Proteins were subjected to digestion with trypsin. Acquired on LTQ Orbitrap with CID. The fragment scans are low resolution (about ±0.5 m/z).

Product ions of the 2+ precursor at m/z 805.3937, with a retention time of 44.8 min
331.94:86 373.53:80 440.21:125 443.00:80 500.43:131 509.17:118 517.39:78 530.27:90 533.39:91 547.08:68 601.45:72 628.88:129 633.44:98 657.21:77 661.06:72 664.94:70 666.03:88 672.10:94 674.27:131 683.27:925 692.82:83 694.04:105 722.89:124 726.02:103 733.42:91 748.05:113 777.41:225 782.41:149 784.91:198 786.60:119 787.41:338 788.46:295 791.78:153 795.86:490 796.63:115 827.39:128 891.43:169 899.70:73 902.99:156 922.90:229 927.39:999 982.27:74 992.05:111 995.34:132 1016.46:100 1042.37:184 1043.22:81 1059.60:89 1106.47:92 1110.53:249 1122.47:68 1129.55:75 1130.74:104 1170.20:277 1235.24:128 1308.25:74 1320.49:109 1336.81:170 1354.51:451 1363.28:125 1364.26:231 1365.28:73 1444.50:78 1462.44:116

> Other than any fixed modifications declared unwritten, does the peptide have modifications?
Yes, the peptide has carbamidomethylation on C12.

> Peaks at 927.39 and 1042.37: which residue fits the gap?
The residue matching the gap of 114.98 is aspartate (D), residue mass 115.03.

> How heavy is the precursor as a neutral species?
Using (m/z − 1.00728) × 2, the mass is 1608.773 Da.

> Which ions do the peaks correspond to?
440.21: y4 | 500.43: b5 | 666.03: y6-17 | 683.27: y6 | 927.39: b9 | 982.27: y9 | 1042.37: b10 | 1043.22: b10 M+1 | 1110.53: y10 | 1354.51: y12 | 1444.50: b14

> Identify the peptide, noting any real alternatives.
VGVPFQSVIDQC(cam)GGF
ID confidence: 99%
Also possible: nothing close